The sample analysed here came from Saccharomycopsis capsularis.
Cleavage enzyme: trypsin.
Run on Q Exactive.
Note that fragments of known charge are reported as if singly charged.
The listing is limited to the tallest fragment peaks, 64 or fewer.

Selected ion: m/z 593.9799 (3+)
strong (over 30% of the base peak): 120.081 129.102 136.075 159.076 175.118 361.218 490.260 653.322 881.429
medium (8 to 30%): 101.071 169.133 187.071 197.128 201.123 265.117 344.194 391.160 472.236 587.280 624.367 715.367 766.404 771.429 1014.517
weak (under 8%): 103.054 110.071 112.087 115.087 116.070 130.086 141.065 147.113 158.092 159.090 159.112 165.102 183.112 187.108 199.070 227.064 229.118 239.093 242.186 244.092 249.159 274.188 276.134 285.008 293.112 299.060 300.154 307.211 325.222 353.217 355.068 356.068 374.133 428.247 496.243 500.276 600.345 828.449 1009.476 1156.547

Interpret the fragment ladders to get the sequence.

The precursor m/z of 593.9799 at charge 3+ translates to a neutral mass of 1778.918 Da.

Take water plus a proton (19.018) as the start and read the y series from the C-terminus:
y1 175.118: +156.100 = R
y2 274.188: +99.070 = V
y3 361.218: +87.030 = S
y4 490.260: +129.042 = E
y5 653.322: +163.062 = Y
y6 766.404: +113.082 = L/I
y7 881.429: +115.025 = D
y8 1009.476: +128.047 = Q
y9 1156.547: +147.071 = F
From the end of the y ladder to the whole peptide (MH+): 623.38 = a stretch that the mass alone does not identify

b-ion ladder, read starting at the N-terminus, from a single proton (1.007):
b? 187.071: +186.064 = a gap consistent with W, or A + D, or E + G
b? 300.154: +113.083 = L/I
b? 428.247: +128.093 = K
b? 624.367: +196.120 = a gap consistent with P + V
b? 771.429: +147.062 = F
b? 1014.517: +243.088 = a gap consistent with D + Q, or E + N, or G + W

Combined: <gap 186.064>LK<gap 196.120>FQDLYESVR. These steps give only the mass of each gap. L stands for leucine or isoleucine, which have the same mass.

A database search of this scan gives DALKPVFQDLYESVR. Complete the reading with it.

186.064 Da is DA, whose residues add up to 186.064.
196.120 Da is PV, whose residues add up to 196.121.
Calculated mass 1778.920 Da; observed 1778.918 Da.

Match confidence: 99%
Labelled peaks: 101.071 -> Imm-Q | 112.087 -> Imm-R-NH3 | 120.081 -> Imm-F | 136.075 -> Imm-Y | 158.092 -> y1-NH3 | 159.076 -> a2 | 159.112 -> int. SV-CO | 169.133 -> int. PV-CO | 175.118 -> y1 | 187.071 -> b2 | 187.108 -> int. SV | 197.128 -> int. PV | 201.123 -> int. DL-CO | 229.118 -> int. DL | 242.186 -> int. LK | 244.092 -> int. QD | 265.117 -> int. YE-CO | 274.188 -> y2 | 276.134 -> int. FQ | 293.112 -> int. YE | 300.154 -> b3 | 325.222 -> int. KPV | 344.194 -> y3-NH3 | 361.218 -> y3 | 391.160 -> int. FQD | 428.247 -> b4 | 490.260 -> y4 | 496.243 -> y8-H2O^2 | 587.280 -> int. PVFQD | 624.367 -> b6 | 653.322 -> y5 | 766.404 -> y6 | 771.429 -> b7 | 881.429 -> y7 | 1009.476 -> y8 | 1014.517 -> b9 | 1156.547 -> y9